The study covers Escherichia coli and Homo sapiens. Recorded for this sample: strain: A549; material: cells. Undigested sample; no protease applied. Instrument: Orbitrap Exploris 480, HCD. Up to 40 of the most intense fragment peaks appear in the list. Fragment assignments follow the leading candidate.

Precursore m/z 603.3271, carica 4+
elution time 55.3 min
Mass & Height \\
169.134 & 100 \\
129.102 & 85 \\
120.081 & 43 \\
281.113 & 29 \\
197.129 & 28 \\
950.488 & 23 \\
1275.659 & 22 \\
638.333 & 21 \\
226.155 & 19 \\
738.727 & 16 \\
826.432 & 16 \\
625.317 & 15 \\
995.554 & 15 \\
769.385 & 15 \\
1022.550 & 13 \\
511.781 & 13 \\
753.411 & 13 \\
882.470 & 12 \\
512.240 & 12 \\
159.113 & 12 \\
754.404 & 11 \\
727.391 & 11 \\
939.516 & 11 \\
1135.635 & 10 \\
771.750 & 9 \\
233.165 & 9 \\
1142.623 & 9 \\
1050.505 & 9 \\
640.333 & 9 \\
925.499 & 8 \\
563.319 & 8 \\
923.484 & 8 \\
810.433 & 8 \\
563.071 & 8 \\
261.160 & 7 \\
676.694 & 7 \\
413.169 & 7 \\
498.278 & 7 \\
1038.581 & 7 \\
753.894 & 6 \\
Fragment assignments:
m/z 169.134: a2
m/z 120.081: immonium F
m/z 281.113: y2
m/z 197.129: b2
m/z 950.488: y17++
m/z 1275.659: y11
m/z 638.333: y11++
m/z 226.155: int(KP)
m/z 738.727: y20+++
m/z 625.317: int(PGEEVI)
m/z 1022.550: b10
m/z 511.781: b10++
m/z 1135.635: b11
m/z 771.750: y21+++
m/z 233.165: int(LF-CO)
m/z 1050.505: y9
m/z 923.484: b9
m/z 261.160: int(LF)
m/z 676.694: y18+++
m/z 413.169: int(PGEE)
Putative peptide: PVSVKPGEEVIPKDENGKILFD (very likely, 90%)
Modified residues: none; Precursor mass error: +0.1 ppm; Observed mass: 2409.279 Da; Order not fixed by the main ion series: S3-V4, P6-E9, P12-K13, D14-L20, F21-D22